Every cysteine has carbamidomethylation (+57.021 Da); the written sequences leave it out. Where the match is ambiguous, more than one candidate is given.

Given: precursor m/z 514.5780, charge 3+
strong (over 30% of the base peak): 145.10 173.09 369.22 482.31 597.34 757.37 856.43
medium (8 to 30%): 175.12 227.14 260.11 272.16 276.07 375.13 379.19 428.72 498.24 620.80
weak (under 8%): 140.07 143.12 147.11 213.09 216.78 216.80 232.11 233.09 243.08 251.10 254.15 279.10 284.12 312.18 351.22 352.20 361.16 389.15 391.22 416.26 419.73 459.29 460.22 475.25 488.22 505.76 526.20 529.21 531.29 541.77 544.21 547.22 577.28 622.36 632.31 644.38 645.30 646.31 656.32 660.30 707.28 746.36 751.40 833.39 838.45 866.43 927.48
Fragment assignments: y_1 +R (175.12), y_4 +GLA (416.26), y_5 +D (531.29), y_6 +L (644.38), y_7^2+ +H (391.22), y_8 +G (838.45), y_8^2+ (419.73), y_10^2+ +DE (541.77), y_11^2+ +A (577.28), y_12^2+ +S (620.80), y_13^2+ +A (656.32), y_9-H2O^2+ (475.25), b_2-H2O (213.09), b_3-H2O (284.12)
Call: ETASADEGHLDGLAR
Certainty: strong
PTMs: none | Monoisotopic mass: 1540.7118 Da | Matched intensity: 9% | Cleavages seen: 10 of 14 | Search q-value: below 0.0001 | Source protein: RING-type E3 ubiquitin transferase (PJA1, Q0V7P2) | Residues: 237-251 | Taxon: Bos taurus | Precursor neutral mass: 1540.712 Da
Probably co-isolated: TAVCDIPPR (2+), giving b_2 (173.09), b_3 (272.16), y_3 (369.22), y_4 (482.31), b_5 (547.22), y_5 (597.34), b_6 (660.30), y_6 (757.37), y_7 (856.43), y_8 (927.48)

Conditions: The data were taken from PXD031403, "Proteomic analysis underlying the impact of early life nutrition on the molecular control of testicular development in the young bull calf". This one is from Bos taurus. Recorded for this sample: material: testes parenchyma. Proteolysis was carried out with trypsin. Mass spectrometer: Q Exactive. Fragmentation method: HCD.